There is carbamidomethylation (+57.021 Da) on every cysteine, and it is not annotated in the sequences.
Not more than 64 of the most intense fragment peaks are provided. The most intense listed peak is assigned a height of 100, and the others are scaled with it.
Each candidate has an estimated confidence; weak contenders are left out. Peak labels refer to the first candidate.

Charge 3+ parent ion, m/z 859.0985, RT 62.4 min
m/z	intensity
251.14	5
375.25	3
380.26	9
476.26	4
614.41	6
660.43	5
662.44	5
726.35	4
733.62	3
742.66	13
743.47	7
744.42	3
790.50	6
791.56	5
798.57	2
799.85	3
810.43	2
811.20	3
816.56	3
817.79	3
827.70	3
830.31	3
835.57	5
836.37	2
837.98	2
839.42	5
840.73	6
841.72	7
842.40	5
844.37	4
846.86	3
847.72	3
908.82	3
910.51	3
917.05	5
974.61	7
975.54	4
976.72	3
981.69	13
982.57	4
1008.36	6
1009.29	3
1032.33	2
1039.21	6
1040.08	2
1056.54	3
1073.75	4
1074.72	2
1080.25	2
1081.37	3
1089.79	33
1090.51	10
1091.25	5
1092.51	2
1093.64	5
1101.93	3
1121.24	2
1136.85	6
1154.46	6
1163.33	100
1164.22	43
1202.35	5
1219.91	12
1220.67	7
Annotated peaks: y5 = 660.43, y12++ = 742.66, y15++ = 917.05, y16++ = 981.69, y17++ = 1039.21, y18++ = 1089.79, y19++ = 1163.33, y20++ = 1219.91, b5 = 614.41, b9 = 1092.51, b19++ = 1136.85, b3-H2O = 380.26
Sequence: HLFTDEYADQLQLILDAREER
How sure: 0.99
Intensity explained: 46%; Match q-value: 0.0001; From protein: Uncharacterized protein (Tb11.47.0024, Q387C7); Residues: 517-537; Species: Trypanosoma brucei

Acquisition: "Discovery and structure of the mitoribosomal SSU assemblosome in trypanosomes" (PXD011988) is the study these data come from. The sample was prepared from Trypanosoma brucei brucei TREU927. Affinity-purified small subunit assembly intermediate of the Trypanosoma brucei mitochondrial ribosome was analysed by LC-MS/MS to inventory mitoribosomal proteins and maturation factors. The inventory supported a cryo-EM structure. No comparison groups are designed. Experimental condition: strain: TREU927; material: affinity-purified mitoribosomal small subunit assembly intermediate. Peptides were produced with trypsin as the protease. Tandem mass spectra were obtained on LTQ Orbitrap Elite. Fragment masses are of low resolution, good to about 0.5 m/z.